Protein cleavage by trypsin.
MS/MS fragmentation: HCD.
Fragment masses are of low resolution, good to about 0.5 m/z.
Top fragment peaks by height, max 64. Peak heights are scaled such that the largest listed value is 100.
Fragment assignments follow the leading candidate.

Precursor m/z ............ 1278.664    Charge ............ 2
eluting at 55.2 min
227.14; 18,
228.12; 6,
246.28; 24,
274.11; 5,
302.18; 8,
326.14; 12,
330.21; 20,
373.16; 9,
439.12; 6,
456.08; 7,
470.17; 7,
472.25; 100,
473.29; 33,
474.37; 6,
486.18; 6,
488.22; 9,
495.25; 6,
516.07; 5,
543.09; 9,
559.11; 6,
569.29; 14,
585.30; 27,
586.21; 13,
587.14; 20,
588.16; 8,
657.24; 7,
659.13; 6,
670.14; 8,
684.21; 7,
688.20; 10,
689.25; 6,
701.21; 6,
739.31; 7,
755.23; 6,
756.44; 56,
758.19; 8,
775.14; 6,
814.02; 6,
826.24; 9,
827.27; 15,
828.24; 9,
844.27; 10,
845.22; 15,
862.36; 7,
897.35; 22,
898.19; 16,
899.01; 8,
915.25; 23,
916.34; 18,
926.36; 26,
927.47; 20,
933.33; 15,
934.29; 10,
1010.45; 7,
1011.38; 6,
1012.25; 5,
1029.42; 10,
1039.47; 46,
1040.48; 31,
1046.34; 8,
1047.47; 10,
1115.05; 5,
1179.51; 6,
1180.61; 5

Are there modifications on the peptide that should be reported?
No, there is none to report.

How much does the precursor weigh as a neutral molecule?
First m/z − 1.00728, then × 2: 2555.313 Da.

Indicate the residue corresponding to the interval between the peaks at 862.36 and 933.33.
The two peaks differ by 70.97; this matches alanine (A), residue mass 71.04.

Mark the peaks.
246.28 (y2), 302.18 (a3), 330.21 (b3), 472.25 (y4), 473.29 (y4 13C), 488.22 (a4), 516.07 (b4), 559.11 (a5), 569.29 (b5-H2O), 585.30 (y5), 586.21 (y5 13C), 587.14 (b5), 588.16 (b5 13C), 670.14 (b6-H2O), 684.21 (y6), 688.20 (b6), 689.25 (b6 13C), 755.23 (y7), 775.14 (b7), 844.27 (b8-H2O), 862.36 (b8), 915.25 (b9-H2O), 933.33 (b9), 934.29 (b9 13C), 1046.34 (b10), 1179.51 (y10), 1180.61 (y10 13C)

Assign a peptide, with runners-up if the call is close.
#1 TLDWATSSAIPPHYNFAVLPEVK | 99%

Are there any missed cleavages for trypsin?
No.

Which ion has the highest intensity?
m/z 472.25 = y4; the last 4 residues (PEVK), charge 1+.